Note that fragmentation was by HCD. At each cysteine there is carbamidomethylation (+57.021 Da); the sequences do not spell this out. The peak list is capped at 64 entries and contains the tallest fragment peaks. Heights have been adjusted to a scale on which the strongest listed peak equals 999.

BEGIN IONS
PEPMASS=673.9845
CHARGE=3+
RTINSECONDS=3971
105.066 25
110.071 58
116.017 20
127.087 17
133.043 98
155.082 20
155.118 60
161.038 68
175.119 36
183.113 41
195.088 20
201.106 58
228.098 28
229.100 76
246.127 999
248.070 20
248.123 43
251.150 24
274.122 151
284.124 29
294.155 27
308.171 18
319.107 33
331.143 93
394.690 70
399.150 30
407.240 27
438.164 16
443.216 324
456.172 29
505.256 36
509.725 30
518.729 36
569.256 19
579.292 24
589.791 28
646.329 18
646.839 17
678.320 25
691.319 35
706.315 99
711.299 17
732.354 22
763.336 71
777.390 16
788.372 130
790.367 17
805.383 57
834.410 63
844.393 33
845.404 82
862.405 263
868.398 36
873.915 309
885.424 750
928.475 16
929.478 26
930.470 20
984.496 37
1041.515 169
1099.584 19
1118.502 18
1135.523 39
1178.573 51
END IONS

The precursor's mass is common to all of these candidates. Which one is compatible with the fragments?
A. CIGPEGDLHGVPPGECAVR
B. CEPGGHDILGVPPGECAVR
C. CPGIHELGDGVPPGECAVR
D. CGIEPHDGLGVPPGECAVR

A fits best.

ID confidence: 0.99
Peak assignments: 175.119 -> y1 +R; 505.256 -> y4 +CAV; 691.319 -> y6 +GE; 788.372 -> y7 +P; 394.690 -> y7++; 885.424 -> y8 +P; 443.216 -> y8++; 984.496 -> y9 +V; 1041.515 -> y10 +G; 1178.573 -> y11 +H; 589.791 -> y11++; 646.329 -> y12++ +L; 732.354 -> y14++ +GD; 845.404 -> y16++ +PE; 873.915 -> y17++ +G; 274.122 -> b2 +CI; 331.143 -> b3 +G; 518.729 -> b10++; 1135.523 -> b11 +V; 868.398 -> y8-NH3; 509.725 -> b10-H2O++; 133.043 -> a1; 246.127 -> a2; 127.087 -> int. GP-CO; 155.082 -> int. GP; 195.088 -> int. HG; 251.150 -> int. LH; 284.124 -> int. GPE; 294.155 -> int. HGV; 308.171 -> int. LHG; 399.150 -> int. PEGD; 407.240 -> int. LHGV; 110.071 -> imm H